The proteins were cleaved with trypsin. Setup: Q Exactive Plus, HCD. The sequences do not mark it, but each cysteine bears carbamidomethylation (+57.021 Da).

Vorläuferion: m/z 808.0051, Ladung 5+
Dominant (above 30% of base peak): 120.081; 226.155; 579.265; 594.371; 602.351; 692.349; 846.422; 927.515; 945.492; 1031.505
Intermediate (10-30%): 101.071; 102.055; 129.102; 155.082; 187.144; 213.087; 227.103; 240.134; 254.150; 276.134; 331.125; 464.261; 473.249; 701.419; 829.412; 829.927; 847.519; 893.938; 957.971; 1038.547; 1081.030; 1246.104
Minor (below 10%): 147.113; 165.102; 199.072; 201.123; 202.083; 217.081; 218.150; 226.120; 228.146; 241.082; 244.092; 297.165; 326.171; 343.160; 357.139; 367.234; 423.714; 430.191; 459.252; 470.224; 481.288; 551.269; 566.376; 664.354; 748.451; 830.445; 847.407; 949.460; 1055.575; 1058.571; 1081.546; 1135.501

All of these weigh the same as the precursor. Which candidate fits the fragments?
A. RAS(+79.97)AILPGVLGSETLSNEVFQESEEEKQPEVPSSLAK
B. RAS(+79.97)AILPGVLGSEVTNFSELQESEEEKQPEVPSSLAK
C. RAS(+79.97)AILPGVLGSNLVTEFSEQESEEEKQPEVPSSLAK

A
Match counts for b and y ions: 21 for A, 18 for B and 18 for C.

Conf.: 0.99
Peak labels:
immonium Q	101.071
immonium E	102.055
immonium F	120.081
y(1)-H2O	129.102
y(1)	147.113
internal PG	155.082
internal SE-H2O	199.072
y(2)-NH3	201.123
internal SN	202.083
internal SE	217.081
y(2)	218.150
internal QP	226.120
internal PE	227.103
b(2)	228.146
internal NE	244.092
internal PGV	254.150
internal FQ	276.134
b(3)-H3PO4	297.165
internal PEV	326.171
internal SNE	331.125
internal NEV	343.160
internal LPGV	367.234
b(8)++	423.714
internal SNEV	430.191
y(9)++	464.261
b(9)++	473.249
b(5)-H3PO4	481.288
a(5)	551.269
b(5)	579.265
b(6)-H3PO4	594.371
y(6)	602.351
a(6)	664.354
b(6)	692.349
y(7)	701.419
b(8)-H3PO4	748.451
y(15)++	829.412
b(8)	846.422
b(9)-H3PO4	847.519
y(16)++	893.938
y(9)	927.515
b(9)	945.492
y(17)-NH3++	949.460
y(17)++	957.971
y(18)++	1031.505
y(10)-NH3	1038.547
y(10)	1055.575
b(10)	1058.571
y(19)++	1081.030
y(22)++	1246.104